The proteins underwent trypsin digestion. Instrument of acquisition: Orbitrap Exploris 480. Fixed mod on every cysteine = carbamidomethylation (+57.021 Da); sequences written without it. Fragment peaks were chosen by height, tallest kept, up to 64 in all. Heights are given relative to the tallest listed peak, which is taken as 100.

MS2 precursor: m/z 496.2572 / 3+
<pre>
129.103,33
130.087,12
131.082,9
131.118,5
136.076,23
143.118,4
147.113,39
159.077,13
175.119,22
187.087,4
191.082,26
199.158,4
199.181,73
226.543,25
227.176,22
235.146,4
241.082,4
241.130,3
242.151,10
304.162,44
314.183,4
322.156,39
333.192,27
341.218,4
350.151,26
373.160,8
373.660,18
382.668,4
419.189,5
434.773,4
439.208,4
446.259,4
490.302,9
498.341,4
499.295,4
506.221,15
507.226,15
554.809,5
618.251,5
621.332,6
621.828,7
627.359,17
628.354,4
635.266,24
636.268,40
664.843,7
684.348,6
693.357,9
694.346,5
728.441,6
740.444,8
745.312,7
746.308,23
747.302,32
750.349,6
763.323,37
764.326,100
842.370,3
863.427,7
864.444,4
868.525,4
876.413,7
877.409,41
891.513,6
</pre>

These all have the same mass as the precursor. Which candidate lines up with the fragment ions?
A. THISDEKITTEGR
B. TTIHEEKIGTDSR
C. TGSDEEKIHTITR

(C)
The counts of b and y ions that match are 2 for A, 2 for B and 11 for C.

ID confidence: good, 90%
Explained peaks: {"131.08": "a2+", "159.08": "b2+", "175.12": "y1+", "314.18": "y5++", "434.77": "y7++", "490.30": "y4+", "499.30": "y8++", "554.81": "y9-H2O++", "621.33": "y10++", "621.83": "y10++ iso1", "627.36": "y5+", "664.84": "y11++", "684.35": "y12-H2O++", "693.36": "y12++", "740.44": "y6+"}
Probably mixed in: ILQESDER, charge 2, m/z 495.25; its peaks: b2+ 227.18, y2+ 304.16, y3+ 419.19, y4+ 506.22, y5+ 635.27, y6+ 763.32, y7+ 876.41